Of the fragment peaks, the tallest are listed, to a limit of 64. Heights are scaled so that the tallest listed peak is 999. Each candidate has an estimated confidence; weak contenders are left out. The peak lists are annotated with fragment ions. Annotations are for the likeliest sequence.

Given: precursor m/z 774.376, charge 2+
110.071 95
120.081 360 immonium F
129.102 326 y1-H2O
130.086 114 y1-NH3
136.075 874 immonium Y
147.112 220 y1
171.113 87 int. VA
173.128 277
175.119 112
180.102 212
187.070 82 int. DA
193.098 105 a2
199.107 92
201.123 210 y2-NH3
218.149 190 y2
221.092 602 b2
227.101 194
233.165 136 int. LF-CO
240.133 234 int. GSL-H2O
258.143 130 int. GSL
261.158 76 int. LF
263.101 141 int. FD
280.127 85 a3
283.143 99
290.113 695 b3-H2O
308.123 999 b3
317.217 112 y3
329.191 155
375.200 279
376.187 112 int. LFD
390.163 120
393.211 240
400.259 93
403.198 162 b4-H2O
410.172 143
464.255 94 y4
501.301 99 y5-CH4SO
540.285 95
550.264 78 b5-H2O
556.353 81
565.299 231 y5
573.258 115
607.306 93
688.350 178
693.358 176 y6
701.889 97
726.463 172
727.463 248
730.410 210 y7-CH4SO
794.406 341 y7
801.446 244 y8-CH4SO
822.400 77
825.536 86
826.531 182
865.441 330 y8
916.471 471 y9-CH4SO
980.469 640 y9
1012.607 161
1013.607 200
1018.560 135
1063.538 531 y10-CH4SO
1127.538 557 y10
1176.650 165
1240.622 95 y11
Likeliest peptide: YGSLFDATQTM[Oxidation]VAK (confident)
Explained intensity: 71%

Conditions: Proteins were cut into peptides with trypsin. Instrument of acquisition: Q Exactive HF.